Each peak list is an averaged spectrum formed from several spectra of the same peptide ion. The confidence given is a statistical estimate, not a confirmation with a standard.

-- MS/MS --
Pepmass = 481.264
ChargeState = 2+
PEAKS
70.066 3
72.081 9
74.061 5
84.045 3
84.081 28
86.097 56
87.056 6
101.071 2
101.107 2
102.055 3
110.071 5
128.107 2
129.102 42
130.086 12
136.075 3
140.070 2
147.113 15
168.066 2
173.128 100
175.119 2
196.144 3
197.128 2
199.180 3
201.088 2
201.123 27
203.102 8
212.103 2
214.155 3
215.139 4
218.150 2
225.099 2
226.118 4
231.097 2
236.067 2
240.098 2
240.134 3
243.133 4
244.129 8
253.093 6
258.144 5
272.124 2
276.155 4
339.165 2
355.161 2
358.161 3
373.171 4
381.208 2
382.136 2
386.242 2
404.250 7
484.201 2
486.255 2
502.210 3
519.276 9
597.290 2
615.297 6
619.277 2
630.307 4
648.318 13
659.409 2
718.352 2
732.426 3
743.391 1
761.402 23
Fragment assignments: 147.113: y1 +K, 404.250: y3 +EK, 519.276: y4 +D, 648.318: y5 +E, 761.402: y6 +L, 381.208: y6²⁺, 201.123: b2 +VT, 129.102: y1-H2O, 130.086: y1-NH3, 386.242: y3-H2O, 630.307: y5-H2O, 743.391: y6-H2O, 173.128: a2, 197.128: int TL-H2O, 215.139: int TL, 240.134: int EK-H2O, 243.133: int LE, 258.144: int EK, 355.161: int DEK-H2O, 358.161: int LED, 373.171: int DEK, 502.210: int EDEK, 72.081: imm. V, 74.061: imm. T, 84.045: imm. E-H2O, 84.081: imm. K-NH3, 86.097: imm. L/I, 101.107: imm. K, 102.055: imm. E
Shortlist:
- VTLEDEKK: 95%
Formula: C41H72N10O16
Monoisotopic mass: 960.5128 Da
Backbone bonds with an ion: 5 of 7
From protein: Coiled-coil domain-containing protein 83 (Ccdc83, Q9D4V3)
Protein positions: 175-182

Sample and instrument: The biological material was derived from Mus musculus. The method of fragmentation was HCD.